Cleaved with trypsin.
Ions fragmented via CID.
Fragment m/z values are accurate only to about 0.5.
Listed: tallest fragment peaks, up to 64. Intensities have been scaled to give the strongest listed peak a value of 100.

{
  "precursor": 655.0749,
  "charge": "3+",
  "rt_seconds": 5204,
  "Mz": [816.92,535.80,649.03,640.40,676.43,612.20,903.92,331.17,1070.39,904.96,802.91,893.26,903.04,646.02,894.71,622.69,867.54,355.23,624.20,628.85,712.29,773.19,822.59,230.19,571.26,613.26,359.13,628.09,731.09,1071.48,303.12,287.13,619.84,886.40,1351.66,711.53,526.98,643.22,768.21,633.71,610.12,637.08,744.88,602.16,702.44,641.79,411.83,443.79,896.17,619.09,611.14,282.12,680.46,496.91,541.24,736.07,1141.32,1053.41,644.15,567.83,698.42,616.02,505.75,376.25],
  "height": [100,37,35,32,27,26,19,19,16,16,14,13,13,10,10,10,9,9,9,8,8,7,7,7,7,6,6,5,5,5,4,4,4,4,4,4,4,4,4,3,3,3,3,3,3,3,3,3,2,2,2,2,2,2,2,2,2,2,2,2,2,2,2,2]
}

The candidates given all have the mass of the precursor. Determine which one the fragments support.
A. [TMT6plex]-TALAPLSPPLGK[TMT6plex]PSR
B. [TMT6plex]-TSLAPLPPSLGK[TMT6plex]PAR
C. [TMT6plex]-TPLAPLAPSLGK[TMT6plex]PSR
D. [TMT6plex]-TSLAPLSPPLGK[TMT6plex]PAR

Answer: C

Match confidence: 99%
Labelled peaks:
y3	359.13
y5	773.19
y6	886.40
y6²⁺	443.79
y8	1070.39
y8²⁺	535.80
y9²⁺	571.26
y11	1351.66
y11²⁺	676.43
y13²⁺	768.21
y14²⁺	816.92
b1	331.17
b3	541.24
b4	612.20
b5²⁺	355.23
b7	893.26
b11²⁺	624.20
b12²⁺	802.91
b14²⁺	894.71
a1	303.12
precursor-H2O³⁺	649.03
b4 M+1	613.26
y8 M+1	1071.48